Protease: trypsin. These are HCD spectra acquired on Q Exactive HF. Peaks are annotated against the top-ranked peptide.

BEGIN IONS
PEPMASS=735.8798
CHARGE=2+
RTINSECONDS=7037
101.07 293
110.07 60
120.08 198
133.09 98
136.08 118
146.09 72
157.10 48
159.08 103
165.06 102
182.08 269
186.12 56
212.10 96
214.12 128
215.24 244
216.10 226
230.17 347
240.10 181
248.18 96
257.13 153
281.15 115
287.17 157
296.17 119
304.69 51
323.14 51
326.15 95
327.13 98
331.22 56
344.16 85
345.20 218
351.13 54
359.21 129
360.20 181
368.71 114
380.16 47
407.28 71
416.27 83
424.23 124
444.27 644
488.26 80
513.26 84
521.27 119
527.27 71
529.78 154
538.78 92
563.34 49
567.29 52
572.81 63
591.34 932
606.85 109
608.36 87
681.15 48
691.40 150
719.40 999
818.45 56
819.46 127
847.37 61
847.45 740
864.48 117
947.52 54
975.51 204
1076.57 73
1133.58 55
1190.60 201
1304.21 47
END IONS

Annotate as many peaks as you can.
182.08 (y1+), 281.15 (y2+), 345.20 (b1+), 444.27 (b2+), 591.34 (b3+), 719.40 (b4+), 847.45 (b5+), 975.51 (b6+), 1076.57 (b7+), 1133.58 (b8+), 1190.60 (b9+), 416.27 (a2+), 563.34 (a3+), 691.40 (a4+), 819.46 (a5+), 947.52 (a6+), 157.10 (int(GV)), 159.08 (int(TG)), 214.12 (int(GGV)), 216.10 (int(TGG)), 257.13 (int(QQ)), 344.16 (int(QTGG)), 101.07 (Q immonium), 120.08 (F immonium), 136.08 (Y immonium), 230.17 (cleaved tag)

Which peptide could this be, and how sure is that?
* [+229.1629]-DVFQQQTGGVY: very high, 99%

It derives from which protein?
Small ubiquitin-related modifier 2 (SUMO2, P61956), residues 85 to 95.